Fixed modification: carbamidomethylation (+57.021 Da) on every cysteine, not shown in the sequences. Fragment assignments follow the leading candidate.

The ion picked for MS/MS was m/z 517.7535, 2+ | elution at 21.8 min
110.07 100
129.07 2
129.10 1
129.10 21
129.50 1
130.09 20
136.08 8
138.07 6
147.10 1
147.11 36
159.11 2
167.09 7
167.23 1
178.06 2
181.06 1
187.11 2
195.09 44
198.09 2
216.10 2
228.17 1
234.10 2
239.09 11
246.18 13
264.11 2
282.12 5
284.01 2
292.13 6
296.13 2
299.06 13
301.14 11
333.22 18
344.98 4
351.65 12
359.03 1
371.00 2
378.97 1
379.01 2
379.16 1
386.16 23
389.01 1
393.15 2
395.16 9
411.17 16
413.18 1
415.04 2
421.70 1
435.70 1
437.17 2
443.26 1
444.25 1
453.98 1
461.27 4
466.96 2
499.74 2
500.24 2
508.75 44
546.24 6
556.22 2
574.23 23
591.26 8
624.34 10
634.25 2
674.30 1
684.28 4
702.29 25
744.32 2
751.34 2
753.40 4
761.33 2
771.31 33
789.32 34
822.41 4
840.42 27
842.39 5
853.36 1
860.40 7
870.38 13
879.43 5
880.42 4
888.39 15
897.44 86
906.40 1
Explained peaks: 110.07 [imm H]; 129.10 [y1-H2O]; 130.09 [y1-NH3]; 136.08 [imm Y]; 147.11 [y1]; 159.11 [internal SV-CO]; 167.09 [a2]; 187.11 [internal SV]; 195.09 [b2]; 198.09 [internal QS-H2O]; 216.10 [internal QS]; 228.17 [y2-H2O]; 246.18 [y2]; 264.11 [b3-H2O]; 282.12 [b3]; 292.13 [internal YQ]; 333.22 [y3]; 351.65 [b6++]; 379.16 [internal YQS]; 386.16 [b7-H2O++]; 393.15 [b4-H2O]; 395.16 [b7++]; 411.17 [b4]; 435.70 [b8-H2O++]; 437.17 [internal GSEY]; 443.26 [y4-H2O]; 444.25 [y4-NH3]; 461.27 [y4]; 508.75 [precursor-H2O++]; 546.24 [a5]; 556.22 [b5-H2O]; 574.23 [b5]; 624.34 [y5]; 674.30 [a6]; 684.28 [b6-H2O]; 702.29 [b6]; 761.33 [a7]; 771.31 [b7-H2O]; 789.32 [b7]; 822.41 [y7-H2O]; 840.42 [y7]; 860.40 [a8]; 870.38 [b8-H2O]; 879.43 [y8-H2O]; 888.39 [b8]; 897.44 [y8]
Proposed peptide: HGSEYQSVK
Confidence: 0.99
Modifications: none | Precursor error: +9.2 ppm | Share of listed intensity explained: 87% | Neutral mass: 1033.492 Da | Residues the ladder does not order: none

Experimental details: The sample derives from Homo sapiens. Ions fragmented via HCD.